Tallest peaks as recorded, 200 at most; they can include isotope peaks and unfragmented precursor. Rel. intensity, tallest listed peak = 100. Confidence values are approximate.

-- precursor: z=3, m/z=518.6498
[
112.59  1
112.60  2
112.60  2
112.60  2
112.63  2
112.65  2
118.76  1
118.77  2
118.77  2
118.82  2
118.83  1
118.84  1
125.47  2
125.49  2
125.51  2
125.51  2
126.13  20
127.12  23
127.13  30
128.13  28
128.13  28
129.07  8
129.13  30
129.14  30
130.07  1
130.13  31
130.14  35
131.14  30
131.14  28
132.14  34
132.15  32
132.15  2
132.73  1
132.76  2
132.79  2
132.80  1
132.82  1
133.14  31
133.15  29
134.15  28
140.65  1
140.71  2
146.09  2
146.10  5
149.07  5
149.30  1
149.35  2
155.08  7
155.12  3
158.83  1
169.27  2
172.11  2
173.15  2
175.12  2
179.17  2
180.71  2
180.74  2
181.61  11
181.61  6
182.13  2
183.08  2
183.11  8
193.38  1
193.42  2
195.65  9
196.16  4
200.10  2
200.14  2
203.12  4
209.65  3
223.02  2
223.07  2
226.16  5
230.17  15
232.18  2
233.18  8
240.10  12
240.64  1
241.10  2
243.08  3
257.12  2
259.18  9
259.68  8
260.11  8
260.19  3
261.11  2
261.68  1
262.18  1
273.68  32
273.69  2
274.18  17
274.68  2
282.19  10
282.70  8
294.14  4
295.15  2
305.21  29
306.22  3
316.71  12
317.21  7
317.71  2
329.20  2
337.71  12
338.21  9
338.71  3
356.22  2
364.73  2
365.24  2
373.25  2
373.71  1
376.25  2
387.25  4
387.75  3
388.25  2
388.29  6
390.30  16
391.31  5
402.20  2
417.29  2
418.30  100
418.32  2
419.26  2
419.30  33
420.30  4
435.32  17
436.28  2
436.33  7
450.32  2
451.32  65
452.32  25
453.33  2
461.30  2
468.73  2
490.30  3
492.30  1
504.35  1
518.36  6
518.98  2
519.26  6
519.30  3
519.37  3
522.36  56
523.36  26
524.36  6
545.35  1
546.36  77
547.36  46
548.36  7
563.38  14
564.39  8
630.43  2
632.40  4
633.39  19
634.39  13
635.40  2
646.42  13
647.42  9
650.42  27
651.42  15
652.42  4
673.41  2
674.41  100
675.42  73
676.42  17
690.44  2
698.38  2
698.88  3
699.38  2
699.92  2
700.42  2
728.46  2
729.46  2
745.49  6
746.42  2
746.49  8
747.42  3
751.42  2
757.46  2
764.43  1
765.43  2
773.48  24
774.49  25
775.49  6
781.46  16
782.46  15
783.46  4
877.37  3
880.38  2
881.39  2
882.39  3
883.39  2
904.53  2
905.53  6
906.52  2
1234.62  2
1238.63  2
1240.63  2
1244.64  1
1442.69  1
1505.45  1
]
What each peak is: 126.13 -> reporter | 127.12 -> reporter | 127.13 -> reporter | 128.13 -> reporter | 128.13 -> reporter | 129.13 -> reporter | 129.14 -> reporter | 130.13 -> reporter | 130.14 -> reporter | 131.14 -> reporter | 131.14 -> reporter | 132.14 -> reporter | 132.15 -> reporter | 132.15 -> reporter | 133.14 -> reporter | 133.15 -> reporter | 134.15 -> reporter | 172.11 -> int. QA-CO | 200.10 -> int. QA | 226.16 -> y1++ | 257.12 -> int. QQ | 260.11 -> int. MQ | 261.11 -> int. MQ iso1 | 261.68 -> y2++ | 305.21 -> cleaved tag | 306.22 -> cleaved tag iso1 | 390.30 -> a1 | 391.31 -> a1 iso1 | 418.30 -> b1 | 419.30 -> b1 iso1 | 420.30 -> b1 iso2 | 451.32 -> y1 | 452.32 -> y1 iso1 | 453.33 -> y1 iso2 | 504.35 -> y2-H2O | 522.36 -> y2 | 523.36 -> y2 iso1 | 524.36 -> y2 iso2 | 546.36 -> b2 | 547.36 -> b2 iso1 | 548.36 -> b2 iso2 | 632.40 -> y3-H2O | 633.39 -> y3-NH3 | 634.39 -> y3-NH3 iso1 | 635.40 -> y3-NH3 iso2 | 646.42 -> a3 | 647.42 -> a3 iso1 | 650.42 -> y3 | 651.42 -> y3 iso1 | 652.42 -> y3 iso2 | 674.41 -> b3 | 675.42 -> b3 iso1 | 676.42 -> b3 iso2 | 745.49 -> a4 | 764.43 -> y4-NH3 | 773.48 -> b4 | 781.46 -> y4 | 782.46 -> y4 iso1 | 783.46 -> y4 iso2 | 904.53 -> b5
Possible sequences:
1) (tmtpro)-LQQVMQAK(tmtpro) | 99%
Chemical formula: C56[13C]14H122N14[15N]4O18S; Theoretical neutral mass: 1552.9256 Da; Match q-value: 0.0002; Protein: Protein polybromo-1 (PBRM1, Q86U86); Taxon: Homo sapiens

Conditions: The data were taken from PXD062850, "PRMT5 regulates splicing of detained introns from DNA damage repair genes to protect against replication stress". Sample species: Homo sapiens. Sample details: material: Merkel cell carcinoma cells. The peptides come from proteins digested with trypsin. Acquisition details: instrument Orbitrap Eclipse, fragmentation HCD.